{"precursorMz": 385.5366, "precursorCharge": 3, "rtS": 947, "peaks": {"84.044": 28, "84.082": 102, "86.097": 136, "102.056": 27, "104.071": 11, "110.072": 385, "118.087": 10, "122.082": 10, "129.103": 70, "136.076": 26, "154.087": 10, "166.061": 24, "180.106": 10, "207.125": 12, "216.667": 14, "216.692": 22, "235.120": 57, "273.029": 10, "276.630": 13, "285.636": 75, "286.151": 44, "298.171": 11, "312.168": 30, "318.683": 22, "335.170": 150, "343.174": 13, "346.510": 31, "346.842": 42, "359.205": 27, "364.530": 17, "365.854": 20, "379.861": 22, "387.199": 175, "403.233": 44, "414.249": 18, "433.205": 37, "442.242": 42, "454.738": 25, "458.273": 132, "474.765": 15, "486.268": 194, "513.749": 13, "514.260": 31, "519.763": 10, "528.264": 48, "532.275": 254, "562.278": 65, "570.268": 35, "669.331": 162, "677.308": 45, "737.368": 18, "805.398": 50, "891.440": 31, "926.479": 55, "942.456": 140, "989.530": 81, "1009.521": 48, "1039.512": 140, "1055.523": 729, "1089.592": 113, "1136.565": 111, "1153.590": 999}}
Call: RETVHEREV
Confidence in the match: 0.99
Modifications: none | Formula: C47H79N17O17 | Calculated mass: 1153.5840 Da | Intensity explained: 33% | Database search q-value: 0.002 | Protein: PPP2R1A-PPP2R2A-interacting phosphatase regulator 1 (PABIR1, Q96E09) | Protein positions: 99-107 | Observed mass: 1153.588 Da
Peak annotations:
m/z 84.04: imm E-H2O
m/z 102.06: imm E
m/z 110.07: imm H
m/z 118.09: y1
m/z 286.15: b2
m/z 312.17: b5++
m/z 335.17: y5++
m/z 359.21: a3
m/z 379.86: precursor-NH3+++
m/z 387.20: b3
m/z 403.23: y3
m/z 454.74: b7++
m/z 458.27: a4
m/z 486.27: b4
m/z 514.26: y4-H2O
m/z 532.28: y4
m/z 669.33: y5
m/z 891.44: b7-NH3

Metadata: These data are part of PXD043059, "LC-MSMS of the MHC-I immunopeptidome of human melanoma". The sample comes from Homo sapiens. The sample: extract: MHC class I immunoprecipitated peptides. Proteolytic digestion was not part of the sample preparation. These spectra were measured on orbitrap.